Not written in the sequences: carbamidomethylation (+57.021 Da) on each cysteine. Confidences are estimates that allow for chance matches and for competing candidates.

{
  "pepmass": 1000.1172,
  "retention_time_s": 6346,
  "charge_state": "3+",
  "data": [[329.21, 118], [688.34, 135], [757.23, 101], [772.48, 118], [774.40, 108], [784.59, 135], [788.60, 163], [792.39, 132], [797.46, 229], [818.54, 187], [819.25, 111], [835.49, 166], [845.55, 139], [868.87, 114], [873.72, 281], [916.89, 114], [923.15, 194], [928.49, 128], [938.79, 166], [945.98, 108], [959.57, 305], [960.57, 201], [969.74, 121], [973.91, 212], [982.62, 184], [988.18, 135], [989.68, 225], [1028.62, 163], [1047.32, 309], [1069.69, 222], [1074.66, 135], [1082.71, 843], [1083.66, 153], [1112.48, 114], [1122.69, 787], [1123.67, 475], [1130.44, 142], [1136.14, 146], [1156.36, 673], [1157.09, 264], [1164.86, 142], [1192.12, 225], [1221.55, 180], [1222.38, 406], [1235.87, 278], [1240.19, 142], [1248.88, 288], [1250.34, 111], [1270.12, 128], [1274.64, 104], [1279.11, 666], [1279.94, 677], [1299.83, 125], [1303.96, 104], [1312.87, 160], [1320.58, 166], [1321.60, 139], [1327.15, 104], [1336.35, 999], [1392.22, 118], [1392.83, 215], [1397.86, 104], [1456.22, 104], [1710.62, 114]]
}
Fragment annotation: no ion series assigned
Likeliest peptide: none found
Precursor neutral mass: 2997.330 Da

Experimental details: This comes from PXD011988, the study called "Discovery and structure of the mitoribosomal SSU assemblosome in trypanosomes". In terms of species, the sample is from Trypanosoma brucei brucei TREU927. Conditions of this sample: strain: TREU927; material: affinity-purified mitoribosomal small subunit assembly intermediate. The sample was digested using trypsin. Recorded on LTQ Orbitrap Elite. Fragment masses are of low resolution, good to about 0.5 m/z.